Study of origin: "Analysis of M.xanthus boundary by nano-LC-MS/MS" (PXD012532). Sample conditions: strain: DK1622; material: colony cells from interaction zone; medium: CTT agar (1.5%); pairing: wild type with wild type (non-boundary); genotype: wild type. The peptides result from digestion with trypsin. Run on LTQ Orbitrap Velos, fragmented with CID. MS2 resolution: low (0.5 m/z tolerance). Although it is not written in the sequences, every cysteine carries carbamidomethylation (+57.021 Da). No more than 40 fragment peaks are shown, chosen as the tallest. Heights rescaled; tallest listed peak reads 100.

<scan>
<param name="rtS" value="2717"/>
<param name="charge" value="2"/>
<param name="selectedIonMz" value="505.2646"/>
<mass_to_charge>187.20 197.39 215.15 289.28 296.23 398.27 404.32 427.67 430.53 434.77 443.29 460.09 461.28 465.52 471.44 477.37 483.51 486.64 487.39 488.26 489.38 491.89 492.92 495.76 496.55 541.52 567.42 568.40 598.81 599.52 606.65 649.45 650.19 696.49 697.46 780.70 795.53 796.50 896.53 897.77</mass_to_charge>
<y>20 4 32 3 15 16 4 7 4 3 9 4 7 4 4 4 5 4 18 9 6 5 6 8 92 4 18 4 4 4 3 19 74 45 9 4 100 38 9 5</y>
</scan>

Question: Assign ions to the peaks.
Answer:
- y3+, 404.32
- y4+, 567.42
- y5+, 696.49
- y6+, 795.53
- y6++, 398.27
- y7+, 896.53
- b2+, 215.15
- b4+, 443.29
- b2-H2O+, 197.39
- b3-H2O+, 296.23
- a2+, 187.20
- parent-H2O++, 496.55
- y4+ isotope, 568.40
- y5+ isotope, 697.46
- y6+ isotope, 796.50

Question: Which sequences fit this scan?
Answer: {"LTVEYQEK": 0.99}

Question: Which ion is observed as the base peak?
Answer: The peak at m/z 795.53 is y6+: the last 6 residues (VEYQEK), charge 1+.

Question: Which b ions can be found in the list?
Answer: b2 and b4.

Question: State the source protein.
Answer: Polyribonucleotide nucleotidyltransferase (pnp, Q1DAM1), residues 55 to 62.

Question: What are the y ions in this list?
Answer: y3, y4, y5, y6 and y7.